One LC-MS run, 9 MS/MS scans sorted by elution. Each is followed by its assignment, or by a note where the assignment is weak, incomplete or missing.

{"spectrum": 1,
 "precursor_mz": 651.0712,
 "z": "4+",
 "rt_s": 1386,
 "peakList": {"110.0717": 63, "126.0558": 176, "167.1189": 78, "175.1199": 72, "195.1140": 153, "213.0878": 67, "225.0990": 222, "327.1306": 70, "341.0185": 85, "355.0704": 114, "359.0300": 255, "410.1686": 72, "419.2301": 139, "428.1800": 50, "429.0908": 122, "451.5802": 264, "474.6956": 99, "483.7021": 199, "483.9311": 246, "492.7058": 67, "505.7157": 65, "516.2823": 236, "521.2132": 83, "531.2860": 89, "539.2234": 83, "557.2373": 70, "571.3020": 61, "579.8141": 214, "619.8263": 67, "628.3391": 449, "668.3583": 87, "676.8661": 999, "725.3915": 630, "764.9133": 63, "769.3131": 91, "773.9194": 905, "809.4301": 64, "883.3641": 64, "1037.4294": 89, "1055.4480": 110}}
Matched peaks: y1 175.1199; y9++ 531.2860; y10++ 579.8141; y11++ 628.3391; y11+++ 419.2301; y12++ 676.8661; y12+++ 451.5802; y13++ 725.3915; y13+++ 483.9311; y14++ 773.9194; y14+++ 516.2823; y15++ 809.4301; b2 225.0990; b6 557.2373; b8 769.3131; b9 883.3641; b10++ 492.7058; b11 1055.4480; y10-NH3++ 571.3020; y11-NH3++ 619.8263; y12-NH3++ 668.3583; y14-H2O++ 764.9133; b6-H2O 539.2234; b10-H2O++ 483.7021; b11-H2O 1037.4294; int. PP-CO 167.1189; int. PP 195.1140; int. PD 213.0878; int. PDN 327.1306; int. PDNT 428.1800; imm(H) 110.0717
Proposed sequence: SHSGTSPDNTAPPPPPPRPQPSHSR (0.99)
Bonds covered: 12 of 24

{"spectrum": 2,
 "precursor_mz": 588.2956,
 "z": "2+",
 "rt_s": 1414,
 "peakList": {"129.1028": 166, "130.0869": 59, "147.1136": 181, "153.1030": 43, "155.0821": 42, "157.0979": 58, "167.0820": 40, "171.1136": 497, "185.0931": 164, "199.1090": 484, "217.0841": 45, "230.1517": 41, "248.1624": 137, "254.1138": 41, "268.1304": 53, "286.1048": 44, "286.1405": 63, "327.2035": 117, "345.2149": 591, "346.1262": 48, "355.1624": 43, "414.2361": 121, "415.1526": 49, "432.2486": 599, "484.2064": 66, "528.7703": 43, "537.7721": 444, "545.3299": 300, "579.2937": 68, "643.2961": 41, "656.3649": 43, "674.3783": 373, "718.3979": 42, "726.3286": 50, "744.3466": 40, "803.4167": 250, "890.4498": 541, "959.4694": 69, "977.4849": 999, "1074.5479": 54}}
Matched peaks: y1 147.1136; y2 248.1624; y3 345.2149; y4 432.2486; y5 545.3299; y6 674.3783; y7 803.4167; y8 890.4498; y9 977.4849; y10 1074.5479; y10++ 537.7721; b2 199.1090; b3 286.1405; b7 744.3466; y1-H2O 129.1028; y1-NH3 130.0869; y2-H2O 230.1517; y3-H2O 327.2035; y4-H2O 414.2361; y6-H2O 656.3649; y9-H2O 959.4694; y10-H2O++ 528.7703; b3-H2O 268.1304; b4-H2O 355.1624; b5-H2O 484.2064; b7-H2O 726.3286; a2 171.1136; precursor-H2O++ 579.2937; int. PS-CO 157.0979; int. PS-H2O 167.0820; int. PS 185.0931; int. SE 217.0841; int. SEE 346.1262; int. PSSEEI 643.2961
Proposed sequence: TPSSEEISPTK (0.99)
Bonds covered: 10 of 10

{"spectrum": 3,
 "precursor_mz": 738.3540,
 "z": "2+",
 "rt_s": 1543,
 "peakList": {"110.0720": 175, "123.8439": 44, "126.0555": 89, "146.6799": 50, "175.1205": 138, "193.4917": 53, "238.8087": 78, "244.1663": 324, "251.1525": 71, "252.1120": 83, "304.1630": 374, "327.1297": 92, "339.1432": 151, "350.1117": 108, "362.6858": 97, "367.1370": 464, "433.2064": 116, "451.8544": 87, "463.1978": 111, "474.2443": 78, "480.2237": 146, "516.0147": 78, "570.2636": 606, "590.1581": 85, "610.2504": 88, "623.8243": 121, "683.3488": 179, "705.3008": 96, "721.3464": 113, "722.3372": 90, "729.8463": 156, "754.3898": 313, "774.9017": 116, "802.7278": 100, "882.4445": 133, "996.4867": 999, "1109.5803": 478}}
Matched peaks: y1 175.1205; y2 304.1630; y3 433.2064; y4 570.2636; y5 683.3488; y6 754.3898; y7 882.4445; y8 996.4867; y9 1109.5803; y10++ 623.8243; b3 367.1370; b4 480.2237; b6 722.3372; b3-NH3 350.1117; b4-NH3 463.1978; b6-NH3 705.3008; a3 339.1432; precursor-NH3++ 729.8463; int. HL 251.1525; imm(H) 110.0720
Proposed sequence: NN[+0.9840]HLNQAIHEER (0.55); alternatively N[+0.9840]NHLNQAIHEER (0.45)
The peaks do not settle the modification site.

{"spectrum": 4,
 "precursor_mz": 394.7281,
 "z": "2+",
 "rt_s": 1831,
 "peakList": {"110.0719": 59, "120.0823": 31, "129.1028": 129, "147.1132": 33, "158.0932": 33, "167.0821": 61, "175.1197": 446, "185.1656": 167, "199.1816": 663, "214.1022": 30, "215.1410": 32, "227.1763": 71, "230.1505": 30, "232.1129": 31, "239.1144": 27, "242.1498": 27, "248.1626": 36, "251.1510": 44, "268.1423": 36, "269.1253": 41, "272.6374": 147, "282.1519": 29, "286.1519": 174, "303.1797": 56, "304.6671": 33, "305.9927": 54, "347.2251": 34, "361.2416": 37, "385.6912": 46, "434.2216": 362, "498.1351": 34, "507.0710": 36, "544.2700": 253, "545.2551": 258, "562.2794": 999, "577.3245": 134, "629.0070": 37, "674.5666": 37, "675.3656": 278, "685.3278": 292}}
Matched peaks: y1 175.1197; y2 303.1797; y3 434.2216; y4 562.2794; y5 675.3656; b2 227.1763; y1-NH3 158.0932; y2-NH3 286.1519; y4-H2O 544.2700; y4-NH3 545.2551; a2 199.1816; int. LQ 242.1498
Proposed sequence: LLQMQR (0.98)
Bonds covered: 5 of 5

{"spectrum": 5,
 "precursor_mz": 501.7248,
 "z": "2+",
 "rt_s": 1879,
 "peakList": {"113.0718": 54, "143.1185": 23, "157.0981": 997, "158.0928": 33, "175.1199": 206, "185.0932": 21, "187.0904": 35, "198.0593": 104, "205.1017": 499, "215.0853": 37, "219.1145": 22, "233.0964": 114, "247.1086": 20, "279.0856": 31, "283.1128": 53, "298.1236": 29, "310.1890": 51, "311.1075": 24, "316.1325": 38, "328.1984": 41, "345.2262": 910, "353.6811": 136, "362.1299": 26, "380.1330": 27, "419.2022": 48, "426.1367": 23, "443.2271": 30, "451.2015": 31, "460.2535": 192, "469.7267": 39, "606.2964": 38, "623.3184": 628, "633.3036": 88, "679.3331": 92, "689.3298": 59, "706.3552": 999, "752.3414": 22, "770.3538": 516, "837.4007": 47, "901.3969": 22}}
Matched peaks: y1 175.1199; y3 345.2262; y4 460.2535; y5 623.3184; y6 770.3538; y7 901.3969; y7++ 451.2015; b2 233.0964; b3 380.1330; y1-NH3 158.0928; y3-NH3 328.1984; y4-NH3 443.2271; y5-NH3 606.2964; y6-CH4SO 706.3552; y6-H2O 752.3414; y7-CH4SO 837.4007; y7-CH4SO++ 419.2022; b2-H2O 215.0853; b3-CH4SO 316.1325; a2 205.1017; precursor-CH4SO++ 469.7267; int. MM[+15.9949] 279.0856; int. M[+15.9949]Y-CO 283.1128; int. M[+15.9949]Y 311.1075; int. M[+15.9949]YD 426.1367
Proposed sequence: TMM[+15.9949]YDGIR (0.99)
Bonds covered: 6 of 7

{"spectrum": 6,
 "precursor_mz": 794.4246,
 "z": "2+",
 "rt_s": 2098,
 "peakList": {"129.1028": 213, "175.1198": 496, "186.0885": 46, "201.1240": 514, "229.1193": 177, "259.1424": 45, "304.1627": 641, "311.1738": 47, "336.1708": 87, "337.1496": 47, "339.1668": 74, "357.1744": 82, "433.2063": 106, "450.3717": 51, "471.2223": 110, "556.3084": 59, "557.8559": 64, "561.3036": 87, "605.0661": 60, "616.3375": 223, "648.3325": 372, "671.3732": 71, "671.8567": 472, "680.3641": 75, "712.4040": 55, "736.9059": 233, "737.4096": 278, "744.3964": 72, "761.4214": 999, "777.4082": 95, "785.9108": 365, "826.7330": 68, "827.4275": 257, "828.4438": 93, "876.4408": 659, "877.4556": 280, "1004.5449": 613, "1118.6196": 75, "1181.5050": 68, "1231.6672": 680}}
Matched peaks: y1 175.1198; y2 304.1627; y3 433.2063; y4 561.3036; y5 648.3325; y6 761.4214; y7 876.4408; y8 1004.5449; y11 1231.6672; y11++ 616.3375; y12++ 680.3641; y13++ 736.9059; b2 229.1193; b3 357.1744; b5 471.2223; b7 712.4040; b8 827.4275; y6-NH3 744.3964; y12-NH3++ 671.8567; b3-H2O 339.1668; a2 201.1240; precursor-NH3++ 785.9108; int. QG 186.0885; y13++ iso1 737.4096
Proposed sequence: DLQGGIKDLSKEER (0.99)
Bonds covered: 12 of 13

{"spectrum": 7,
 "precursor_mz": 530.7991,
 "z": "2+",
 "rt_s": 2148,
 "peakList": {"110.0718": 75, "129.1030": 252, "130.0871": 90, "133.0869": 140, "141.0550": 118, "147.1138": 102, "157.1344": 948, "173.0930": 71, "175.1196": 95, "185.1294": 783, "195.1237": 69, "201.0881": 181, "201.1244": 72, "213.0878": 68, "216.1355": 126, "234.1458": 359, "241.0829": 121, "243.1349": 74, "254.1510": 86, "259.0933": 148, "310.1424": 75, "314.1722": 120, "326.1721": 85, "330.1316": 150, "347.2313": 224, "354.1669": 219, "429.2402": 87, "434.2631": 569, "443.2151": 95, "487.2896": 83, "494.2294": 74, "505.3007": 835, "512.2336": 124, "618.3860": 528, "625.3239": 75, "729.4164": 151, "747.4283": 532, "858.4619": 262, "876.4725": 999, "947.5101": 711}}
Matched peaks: y1 147.1138; y2 234.1458; y3 347.2313; y4 434.2631; y5 505.3007; y6 618.3860; y7 747.4283; y8 876.4725; y9 947.5101; b2 185.1294; b3 314.1722; b4 443.2151; y1-H2O 129.1030; y1-NH3 130.0871; y2-H2O 216.1355; y5-H2O 487.2896; y7-H2O 729.4164; y8-H2O 858.4619; a2 157.1344; int. AQ[+0.9840]-CO 173.0930; int. AQ[+0.9840] 201.0881; int. SL 201.1244; int. Q[+0.9840]E-H2O 241.0829; int. EI 243.1349; int. Q[+0.9840]E 259.0933; int. AQ[+0.9840]E 330.1316
Proposed sequence: IAQ[+0.9840]EIASLSK (0.99)
Bonds covered: 9 of 9

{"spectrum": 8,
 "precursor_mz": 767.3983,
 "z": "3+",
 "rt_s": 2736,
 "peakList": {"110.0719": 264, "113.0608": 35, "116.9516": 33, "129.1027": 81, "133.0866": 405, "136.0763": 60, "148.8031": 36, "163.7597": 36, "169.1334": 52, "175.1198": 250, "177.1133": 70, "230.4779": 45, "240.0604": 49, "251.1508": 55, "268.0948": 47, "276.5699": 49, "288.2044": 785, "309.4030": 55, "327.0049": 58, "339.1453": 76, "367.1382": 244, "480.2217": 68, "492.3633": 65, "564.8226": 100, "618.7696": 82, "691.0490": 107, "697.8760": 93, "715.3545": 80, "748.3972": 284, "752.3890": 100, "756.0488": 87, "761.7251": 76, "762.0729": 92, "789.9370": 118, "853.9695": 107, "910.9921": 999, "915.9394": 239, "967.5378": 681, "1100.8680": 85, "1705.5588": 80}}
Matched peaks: y1 175.1198; y2 288.2044; y9++ 564.8226; y11++ 697.8760; y13++ 789.9370; y14++ 853.9695; y15++ 910.9921; y16++ 967.5378; b3 367.1382; b4 480.2217; a3 339.1453; precursor-NH3+++ 761.7251; int. HL 251.1508; imm(H) 110.0719
Proposed sequence: NN[+0.9840]HLNQAIHEEREAIIELR (0.50); alternatively N[+0.9840]NHLNQAIHEEREAIIELR (0.40)
The peaks do not settle the modification site.

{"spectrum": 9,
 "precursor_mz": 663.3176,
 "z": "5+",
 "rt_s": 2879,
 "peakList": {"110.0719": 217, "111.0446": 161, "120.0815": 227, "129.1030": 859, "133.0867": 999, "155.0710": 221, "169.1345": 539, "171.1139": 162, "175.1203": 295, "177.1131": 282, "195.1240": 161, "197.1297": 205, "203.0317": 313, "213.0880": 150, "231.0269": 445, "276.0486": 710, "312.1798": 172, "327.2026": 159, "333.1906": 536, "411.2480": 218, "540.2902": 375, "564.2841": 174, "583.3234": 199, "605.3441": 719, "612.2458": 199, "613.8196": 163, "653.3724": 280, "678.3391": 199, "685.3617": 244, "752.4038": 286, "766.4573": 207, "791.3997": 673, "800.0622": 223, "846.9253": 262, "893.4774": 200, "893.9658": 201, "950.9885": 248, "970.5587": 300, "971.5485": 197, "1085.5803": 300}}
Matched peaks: y1 175.1203; y2 312.1798; y3 411.2480; y4 540.2902; y5 653.3724; y6 766.4573; y8 970.5587; y9 1085.5803; y11++ 685.3617; y13++ 791.3997; y14-H2O++ 846.9253; int. PDFHD 612.2458; imm(H) 110.0719; imm(F) 120.0815
Proposed sequence: N[+0.9840]QRFRSKPVPC[+57.0215]AC[+57.0215]EPDFHDGFLLEVHR (0.40); alternatively NQRFRSKPVPC[+57.0215]AC[+57.0215]EPDFHDGFLLEVHR via the M+1 peak (0.30); alternatively NQ[+0.9840]RFRSKPVPC[+57.0215]AC[+57.0215]EPDFHDGFLLEVHR (0.20)

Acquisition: Sample from Homo sapiens. Enzyme used for proteolysis: trypsin. Which fragmentation method? HCD.